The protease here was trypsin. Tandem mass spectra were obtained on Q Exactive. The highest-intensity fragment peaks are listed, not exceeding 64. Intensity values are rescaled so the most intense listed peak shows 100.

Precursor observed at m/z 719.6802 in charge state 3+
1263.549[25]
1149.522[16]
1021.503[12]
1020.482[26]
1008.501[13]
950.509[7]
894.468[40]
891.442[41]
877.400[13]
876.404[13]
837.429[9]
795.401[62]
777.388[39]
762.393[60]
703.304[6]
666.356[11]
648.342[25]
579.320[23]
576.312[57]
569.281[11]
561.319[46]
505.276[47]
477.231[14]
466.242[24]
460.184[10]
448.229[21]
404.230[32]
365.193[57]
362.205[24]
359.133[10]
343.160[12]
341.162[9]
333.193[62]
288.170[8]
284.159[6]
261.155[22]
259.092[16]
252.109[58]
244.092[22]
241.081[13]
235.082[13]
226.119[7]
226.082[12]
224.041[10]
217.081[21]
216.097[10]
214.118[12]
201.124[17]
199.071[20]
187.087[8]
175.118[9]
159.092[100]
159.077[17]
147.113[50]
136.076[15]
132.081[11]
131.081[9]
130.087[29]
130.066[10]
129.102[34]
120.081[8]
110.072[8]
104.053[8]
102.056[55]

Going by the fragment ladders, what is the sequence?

With m/z 719.6802 and charge 3+, the precursor has a neutral mass of 2156.019 Da.

y ions read from the C-terminal end; the starting point is water plus a proton (19.018):
y1 147.113: +128.095 = K
y2 333.193: +186.080 = W
y3 404.230: +71.037 = A
y4 505.276: +101.046 = T
y5 576.312: +71.036 = A
y6 762.393: +186.081 = W
y7 891.442: +129.049 = E
y8 1020.482: +129.040 = E
y9 1149.522: +129.040 = E
y10 1263.549: +114.027 = N
Delta (MH+ - last y): 893.48 = an unassigned stretch

The b ions, taken from the N-terminus, build up from a proton (1.007):
b2 252.109: +251.102 = possibly H + N (order not shown)
b3 365.193: +113.084 = L/I
b4 466.242: +101.049 = T
b5 579.320: +113.078 = L/I
b6 666.356: +87.036 = S
b7 795.401: +129.045 = E
b8 894.468: +99.067 = V
b9 1008.501: +114.033 = N

From these steps alone: (251.102 Da)LTLSEVNEEEWATAWK. Read L as L or I.

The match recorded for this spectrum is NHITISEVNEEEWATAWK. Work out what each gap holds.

NH weighs 251.102, for the gap of 251.102.
Peptide mass: 2156.017 Da (calculated).

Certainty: near certain, 99%
Assigned peaks:
m/z 102.056: imm(E)
m/z 110.072: imm(H)
m/z 129.102: y1-H2O
m/z 130.087: y1-NH3
m/z 147.113: y1
m/z 159.092: imm(W)
m/z 199.071: int(SE-H2O)
m/z 201.124: int(IS)
m/z 214.118: int(VN)
m/z 216.097: int(NE-CO)
m/z 217.081: int(SE)
m/z 226.082: int(NE-H2O)
m/z 235.082: b2-NH3
m/z 241.081: int(EE-H2O)
m/z 244.092: int(NE)
m/z 252.109: b2
m/z 259.092: int(EE)
m/z 333.193: y2
m/z 343.160: int(EVN)
m/z 365.193: b3
m/z 404.230: y3
m/z 448.229: b4-H2O
m/z 466.242: b4
m/z 505.276: y4
m/z 561.319: b5-H2O
m/z 569.281: b10^2
m/z 576.312: y5
m/z 579.320: b5
m/z 648.342: b6-H2O
m/z 666.356: b6
m/z 762.393: y6
m/z 777.388: b7-H2O
m/z 795.401: b7
m/z 877.400: b15^2
m/z 891.442: y7
m/z 894.468: b8
m/z 1008.501: b9
m/z 1020.482: y8
m/z 1149.522: y9
m/z 1263.549: y10